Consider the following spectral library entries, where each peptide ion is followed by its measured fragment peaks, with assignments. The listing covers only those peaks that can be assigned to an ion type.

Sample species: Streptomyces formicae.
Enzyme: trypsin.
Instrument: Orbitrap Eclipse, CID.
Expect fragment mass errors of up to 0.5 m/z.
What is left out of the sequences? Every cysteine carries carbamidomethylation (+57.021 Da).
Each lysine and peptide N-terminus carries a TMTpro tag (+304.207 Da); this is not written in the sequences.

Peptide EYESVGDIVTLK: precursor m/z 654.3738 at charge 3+
746.93 ... 100 [b11-H2O^2];
451.33 ... 93 [y1];
599.32 ... 39 [b8^2];
699.42 ... 29 [b10^2];
665.52 ... 26 [y3];
564.43 ... 22 [y2];
690.43 ... 17 [b10-H2O^2];
452.32 ... 10 [y1+i];
1084.59 ... 9 [b7];
542.79 ... 8 [b7^2];
666.46 ... 4 [y3+i];
1197.65 ... 3 [b8]
Reliability: 99%

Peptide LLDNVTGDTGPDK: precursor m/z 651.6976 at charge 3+
617.27 ... 100 [b9^2];
663.45 ... 88 [y3];
636.80 ... 67 [b10-H2O^2];
332.22 ... 63 [y3^2];
720.52 ... 54 [y4];
664.43 ... 45 [y3+i];
451.33 ... 44 [y1];
608.34 ... 23 [b9-H2O^2];
859.55 ... 22 [b5];
566.43 ... 21 [y2];
721.47 ... 19 [y4+i];
452.45 ... 18 [y1+i];
411.28 ... 17 [y5^2];
960.58 ... 14 [b6];
547.77 ... 13 [y8^2];
1290.78 ... 12 [b10];
760.44 ... 9 [b4]
Reliability: 99%

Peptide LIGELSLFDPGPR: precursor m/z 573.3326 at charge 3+
507.01 ... 100 [b7-H2O^2];
688.38 ... 65 [y6];
426.26 ... 25 [y4];
450.30 ... 22 [b6-H2O^2];
541.28 ... 21 [y5];
515.84 ... 18 [b7^2];
459.27 ... 16 [b6^2];
689.34 ... 16 [y6+i];
899.58 ... 15 [b6-H2O];
589.39 ... 11 [b8^2];
717.48 ... 11 [b4];
415.82 ... 10 [b5^2];
801.47 ... 7 [y7];
888.49 ... 7 [y8];
830.52 ... 7 [b5];
917.60 ... 5 [b6];
444.72 ... 5 [y8^2];
542.28 ... 4 [y5+i];
427.26 ... 4 [y4+i];
501.35 ... 4 [y9^2];
646.87 ... 3 [b9^2];
900.63 ... 3 [b6-H2O+i];
889.49 ... 3 [y8+i];
718.44 ... 2 [b4+i];
802.39 ... 2 [y7+i];
401.18 ... 2 [y7^2];
531.38 ... 2 [b2];
588.43 ... 2 [b3];
1030.68 ... 2 [b7]
Reliability: 99%

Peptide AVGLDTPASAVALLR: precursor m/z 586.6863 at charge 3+
449.36 ... 100 [y9^2];
861.56 ... 83 [b6];
897.53 ... 68 [y9];
571.33 ... 66 [y5];
862.48 ... 55 [b6+i];
898.59 ... 39 [y9+i];
472.31 ... 37 [y4];
679.35 ... 32 [b12^2];
401.33 ... 30 [y3];
760.49 ... 28 [b5];
645.45 ... 28 [b4];
288.15 ... 27 [y2];
729.49 ... 27 [y7];
558.78 ... 20 [b9^2];
532.34 ... 19 [b3];
580.79 ... 19 [precursor-H2O^3];
572.32 ... 19 [y5+i];
735.96 ... 17 [b13^2]
Reliability: 99%